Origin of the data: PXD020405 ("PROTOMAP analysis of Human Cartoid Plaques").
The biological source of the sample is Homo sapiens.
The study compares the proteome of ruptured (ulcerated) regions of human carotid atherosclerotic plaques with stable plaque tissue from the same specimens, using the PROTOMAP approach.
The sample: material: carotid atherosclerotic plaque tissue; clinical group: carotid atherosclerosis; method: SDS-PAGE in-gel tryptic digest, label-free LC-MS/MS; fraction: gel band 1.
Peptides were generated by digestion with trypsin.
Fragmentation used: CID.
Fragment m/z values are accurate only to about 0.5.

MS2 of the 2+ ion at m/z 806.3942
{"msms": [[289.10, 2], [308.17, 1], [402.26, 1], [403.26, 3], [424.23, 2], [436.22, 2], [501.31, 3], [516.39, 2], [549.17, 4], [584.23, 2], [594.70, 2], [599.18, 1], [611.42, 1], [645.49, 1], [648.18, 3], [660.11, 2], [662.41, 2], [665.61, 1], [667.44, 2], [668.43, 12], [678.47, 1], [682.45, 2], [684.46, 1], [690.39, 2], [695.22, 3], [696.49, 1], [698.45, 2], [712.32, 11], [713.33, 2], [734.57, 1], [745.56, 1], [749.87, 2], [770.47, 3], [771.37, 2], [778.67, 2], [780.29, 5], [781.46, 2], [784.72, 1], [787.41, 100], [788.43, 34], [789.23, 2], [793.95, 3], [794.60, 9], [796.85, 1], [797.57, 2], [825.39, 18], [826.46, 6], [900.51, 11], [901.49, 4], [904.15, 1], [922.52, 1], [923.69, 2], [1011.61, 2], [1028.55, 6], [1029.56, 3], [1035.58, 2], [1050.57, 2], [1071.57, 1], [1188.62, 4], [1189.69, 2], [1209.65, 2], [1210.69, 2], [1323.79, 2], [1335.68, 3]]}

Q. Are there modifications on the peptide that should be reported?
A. Yes, modified as follows: carbamidomethylation on C4 and propionamide on C8.

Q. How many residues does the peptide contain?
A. The peptide has 13 residues.

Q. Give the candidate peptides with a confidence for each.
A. {"IYFC[Carbamidomethyl]QIPC[Propionamide]LNGGR": 0.90}

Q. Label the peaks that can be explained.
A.
y3	289.10
y4	403.26
y5	516.39
y6	690.39
y7	787.41
y8	900.51
y9	1028.55
y10	1188.62
y11	1335.68
y11++	668.43
b5	712.32
b6	825.39
b9	1209.65
y7-NH3	770.47
b5-NH3	695.22
b5 M+1	713.33
y7-NH3 M+1	771.37
y7 M+1	788.43
b6 M+1	826.46
y8 M+1	901.49
y9 M+1	1029.56
y10 M+1	1189.69
b9 M+1	1210.69

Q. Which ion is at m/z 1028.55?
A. The ion at m/z 1028.55 is y9, corresponding to the last 9 residues (QIPCLNGGR), charge 1+.